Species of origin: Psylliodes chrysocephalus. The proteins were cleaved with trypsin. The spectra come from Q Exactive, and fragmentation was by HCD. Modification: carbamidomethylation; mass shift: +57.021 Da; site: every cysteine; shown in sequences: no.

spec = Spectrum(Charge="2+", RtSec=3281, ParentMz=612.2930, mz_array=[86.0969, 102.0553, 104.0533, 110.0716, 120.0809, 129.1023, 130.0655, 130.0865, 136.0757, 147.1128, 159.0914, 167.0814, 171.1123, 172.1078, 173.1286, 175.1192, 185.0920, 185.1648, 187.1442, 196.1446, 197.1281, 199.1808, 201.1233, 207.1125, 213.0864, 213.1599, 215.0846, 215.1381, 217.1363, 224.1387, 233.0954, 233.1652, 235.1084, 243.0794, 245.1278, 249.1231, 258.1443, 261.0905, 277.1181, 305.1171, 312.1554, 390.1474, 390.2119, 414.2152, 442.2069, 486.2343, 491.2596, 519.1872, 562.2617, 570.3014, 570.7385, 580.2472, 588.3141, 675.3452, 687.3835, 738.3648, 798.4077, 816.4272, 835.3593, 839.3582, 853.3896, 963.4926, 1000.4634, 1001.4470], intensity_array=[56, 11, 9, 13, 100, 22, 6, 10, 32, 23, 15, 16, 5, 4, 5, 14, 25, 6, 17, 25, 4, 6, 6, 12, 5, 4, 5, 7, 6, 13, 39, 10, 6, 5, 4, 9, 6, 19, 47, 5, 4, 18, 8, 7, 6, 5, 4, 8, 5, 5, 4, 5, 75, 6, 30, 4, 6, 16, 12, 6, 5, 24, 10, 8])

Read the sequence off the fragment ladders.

Charge 2+ and m/z 612.2930 put the neutral mass of the precursor at 1222.571 Da.

y ions: C-terminus first, starting mass water plus a proton (19.018):
y1 147.1128: +128.0950 = K
y3 390.2119: +243.0991 = a mass that would fit D + Q, or E + N, or G + W
y4 491.2596: +101.0477 = T
y5 588.3141: +97.0545 = P
y6 687.3835: +99.0694 = V
y7 816.4272: +129.0437 = E
y8 963.4926: +147.0654 = F
MH+ - last y ion: 260.09 = a mass that would fit E + M

These singly charged ions give only part of the sequence: <gap 260.09>FEVPT<gap 243.0991>K.

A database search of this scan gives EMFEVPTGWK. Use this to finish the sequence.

260.09 Da is EM, whose residues add up to 260.083.
243.0991 Da is GW, whose residues add up to 243.101.
Its calculated mass is 1222.569 Da, and the precursor gives 1222.571.

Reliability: high, 99%
Identified fragments:
- 120.0809: immonium F
- 588.3141: y5
- 277.1181: int(FE)
- 233.0954: a2
- 687.3835: y6
- 963.4926: y8
- 147.1128: y1
- 129.1023: y1-H2O
- 261.0905: b2
- 390.1474: b3-H2O
- 816.4272: y7
- 159.0914: immonium W
- 102.0553: a1
- 130.0865: y1-NH3
- 249.1231: int(FE-CO)
- 104.0533: immonium M
- 390.2119: y3
- 519.1872: b4-H2O
- 798.4077: y7-H2O
- 442.2069: int(PTGW)
- 570.3014: y5-H2O
- 243.0794: b2-H2O
- 491.2596: y4
- 197.1281: int(VP)